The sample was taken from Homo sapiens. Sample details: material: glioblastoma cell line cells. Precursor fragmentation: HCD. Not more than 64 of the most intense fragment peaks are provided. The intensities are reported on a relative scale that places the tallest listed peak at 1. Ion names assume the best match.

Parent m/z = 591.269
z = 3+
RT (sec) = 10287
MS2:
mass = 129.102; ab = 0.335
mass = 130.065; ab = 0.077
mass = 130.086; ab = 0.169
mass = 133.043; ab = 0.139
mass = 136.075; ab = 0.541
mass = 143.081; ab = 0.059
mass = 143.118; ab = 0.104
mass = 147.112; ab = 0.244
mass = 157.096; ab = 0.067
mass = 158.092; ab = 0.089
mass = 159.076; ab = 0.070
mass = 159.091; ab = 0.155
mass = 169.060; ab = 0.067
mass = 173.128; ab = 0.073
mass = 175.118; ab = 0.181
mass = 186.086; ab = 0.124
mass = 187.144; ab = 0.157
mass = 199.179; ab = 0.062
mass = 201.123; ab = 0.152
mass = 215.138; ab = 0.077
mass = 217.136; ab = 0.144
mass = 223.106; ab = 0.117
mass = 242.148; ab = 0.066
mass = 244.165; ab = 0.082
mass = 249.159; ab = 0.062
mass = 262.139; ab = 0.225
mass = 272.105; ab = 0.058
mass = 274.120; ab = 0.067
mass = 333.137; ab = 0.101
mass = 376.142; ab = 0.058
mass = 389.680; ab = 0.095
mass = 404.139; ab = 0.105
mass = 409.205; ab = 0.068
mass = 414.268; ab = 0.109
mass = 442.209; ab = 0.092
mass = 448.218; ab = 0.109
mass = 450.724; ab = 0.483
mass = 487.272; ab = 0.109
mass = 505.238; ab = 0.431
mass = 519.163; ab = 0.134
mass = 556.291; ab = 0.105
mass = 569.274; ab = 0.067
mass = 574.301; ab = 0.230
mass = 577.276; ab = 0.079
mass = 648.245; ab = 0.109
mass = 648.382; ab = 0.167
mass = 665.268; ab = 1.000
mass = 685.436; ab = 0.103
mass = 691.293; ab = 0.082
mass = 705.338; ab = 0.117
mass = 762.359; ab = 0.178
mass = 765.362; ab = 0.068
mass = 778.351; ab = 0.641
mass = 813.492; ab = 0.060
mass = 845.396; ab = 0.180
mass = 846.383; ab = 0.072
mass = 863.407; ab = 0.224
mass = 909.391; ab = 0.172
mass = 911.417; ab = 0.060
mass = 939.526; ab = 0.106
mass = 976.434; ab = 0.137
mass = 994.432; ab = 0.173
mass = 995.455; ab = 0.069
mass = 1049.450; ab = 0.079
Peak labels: {"147.112": "y1 +K", "262.139": "y2 +D", "448.218": "y3 +W", "505.238": "y4 +G", "665.268": "y5 +C[Carbamidomethyl]", "333.137": "y5^2", "778.351": "y6 +I", "389.680": "y6^2", "909.391": "y7 +M", "487.272": "b5", "574.301": "b6 +S", "705.338": "b7 +M", "762.359": "b8 +G", "863.407": "b9 +T", "129.102": "y1-H2O", "130.086": "y1-NH3", "648.245": "y5-NH3", "1049.450": "y9-H2O", "691.293": "y12-NH3^2", "556.291": "b6-H2O", "845.396": "b9-H2O", "846.383": "b9-NH3", "976.434": "b10-H2O", "159.076": "int. GT", "173.128": "int. LS-CO", "201.123": "int. LS", "274.120": "int. IC[Carbamidomethyl]", "404.139": "int. C[Carbamidomethyl]GW", "519.163": "int. C[Carbamidomethyl]GWD", "133.043": "immonium C(cam)", "159.091": "immonium W"}
Putative peptide: KGMGLSMGTMIC[Carbamidomethyl]GWDK (prob. 0.99)
Modifications: carbamidomethylation on C12; Formula: C74H122N20O22S4; Explained intensity: 61%; Cleavages seen: 11 of 15; Observed mass: 1770.785 Da; Order not fixed by the main ion series: K1-L5